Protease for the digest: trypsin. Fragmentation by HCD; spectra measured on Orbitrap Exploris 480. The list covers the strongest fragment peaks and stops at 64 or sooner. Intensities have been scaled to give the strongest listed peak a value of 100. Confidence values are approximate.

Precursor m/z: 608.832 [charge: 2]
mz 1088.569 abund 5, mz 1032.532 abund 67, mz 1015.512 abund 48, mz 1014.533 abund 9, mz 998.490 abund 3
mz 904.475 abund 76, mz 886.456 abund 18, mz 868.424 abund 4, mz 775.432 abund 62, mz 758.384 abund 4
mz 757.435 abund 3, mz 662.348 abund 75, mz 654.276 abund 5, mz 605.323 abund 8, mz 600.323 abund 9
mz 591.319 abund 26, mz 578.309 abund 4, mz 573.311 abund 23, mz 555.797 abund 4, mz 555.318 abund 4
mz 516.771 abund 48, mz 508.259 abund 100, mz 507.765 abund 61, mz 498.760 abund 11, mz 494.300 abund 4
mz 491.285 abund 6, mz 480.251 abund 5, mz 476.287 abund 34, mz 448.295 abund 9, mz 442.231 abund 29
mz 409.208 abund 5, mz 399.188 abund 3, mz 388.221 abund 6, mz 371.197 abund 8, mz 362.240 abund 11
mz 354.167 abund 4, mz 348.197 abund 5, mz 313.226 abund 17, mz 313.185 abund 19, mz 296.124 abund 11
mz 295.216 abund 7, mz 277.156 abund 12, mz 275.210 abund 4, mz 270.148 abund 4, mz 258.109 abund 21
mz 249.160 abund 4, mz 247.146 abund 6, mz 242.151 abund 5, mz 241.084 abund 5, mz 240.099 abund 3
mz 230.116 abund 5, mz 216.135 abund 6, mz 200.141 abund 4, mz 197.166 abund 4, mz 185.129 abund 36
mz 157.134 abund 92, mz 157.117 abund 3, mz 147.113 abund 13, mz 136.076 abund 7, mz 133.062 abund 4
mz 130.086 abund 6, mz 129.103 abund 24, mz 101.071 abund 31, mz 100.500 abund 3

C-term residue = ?
Lysine, symbol K.

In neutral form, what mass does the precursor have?
1215.649 Da. Working: subtract the proton mass 1.00728 from the m/z, then multiply by 2.

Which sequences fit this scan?
- AIQELGNESKK | high

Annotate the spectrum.
y1 +K	147.11
y2 +K	275.21
y3 +S	362.24
y4 +E	491.29
y5 +N	605.32
y6 +G	662.35
y7 +L	775.43
y7++	388.22
y8 +E	904.48
y9 +Q	1032.53
y9++	516.77
y10++ +I	573.31
b2 +AI	185.13
b3 +Q	313.19
b4 +E	442.23
b5 +L	555.32
y1-H2O	129.10
y1-NH3	130.09
y9-NH3	1015.51
y9-H2O++	507.77
y9-NH3++	508.26
a2	157.13
p-NH3++	600.32
int. SK	216.14
int. QE-CO	230.12
int. QE-H2O	240.10
int. IQ	242.15
int. QE	258.11
imm. Q	101.07

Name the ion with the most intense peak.
Ion y9-NH3++ is the peak at m/z 508.259: the last 9 residues (QELGNESKK), charge 2+ after loss of ammonia.

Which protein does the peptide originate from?
Methyl-accepting chemotaxis protein (MCP) (MMP0929, Q6LYQ9, Methanococcus maripaludis), residues 283 to 293.

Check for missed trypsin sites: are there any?
Uncut after K10; total 1.

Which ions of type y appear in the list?
y1, y2, y3, y4, y5, y6, y7, y8, y9 and y10.